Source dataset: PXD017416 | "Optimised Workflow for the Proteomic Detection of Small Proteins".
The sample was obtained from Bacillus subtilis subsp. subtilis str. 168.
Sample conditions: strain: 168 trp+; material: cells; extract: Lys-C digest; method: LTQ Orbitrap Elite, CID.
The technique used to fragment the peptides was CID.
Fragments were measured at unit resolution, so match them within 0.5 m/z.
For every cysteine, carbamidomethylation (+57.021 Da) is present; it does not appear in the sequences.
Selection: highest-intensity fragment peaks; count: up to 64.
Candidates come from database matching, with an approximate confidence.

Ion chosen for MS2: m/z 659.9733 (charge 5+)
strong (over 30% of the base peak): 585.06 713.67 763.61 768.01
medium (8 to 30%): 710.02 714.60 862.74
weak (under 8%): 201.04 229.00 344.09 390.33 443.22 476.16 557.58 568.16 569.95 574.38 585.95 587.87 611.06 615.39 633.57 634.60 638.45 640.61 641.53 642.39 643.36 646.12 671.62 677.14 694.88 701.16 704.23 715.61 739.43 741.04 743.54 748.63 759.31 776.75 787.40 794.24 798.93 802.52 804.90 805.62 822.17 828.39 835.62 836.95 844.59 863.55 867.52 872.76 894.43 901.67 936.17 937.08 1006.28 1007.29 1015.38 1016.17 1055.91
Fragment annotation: 574.38 y5+, 901.67 y8+, 585.06 y11++, 713.67 y14++, 844.59 y16++, 229.00 b2+, 443.22 b4+, 862.74 b15++, 936.17 b16++, 710.02 b19+++, 894.43 b8-H2O+, 201.04 a2+
Putative IDs: {"DIDVPFKPSRVILQDFTGVPAVVDLASLRK": "90%"}
Modifications: none
Cleavages seen: 8 of 29
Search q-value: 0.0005
Species: Bacillus subtilis
Precursor neutral mass: 3294.830 Da
Order taken from the database: D1-I2, D3-V4, P5-Q14, T17-V19, P20-V22, V23-L25, A26-K30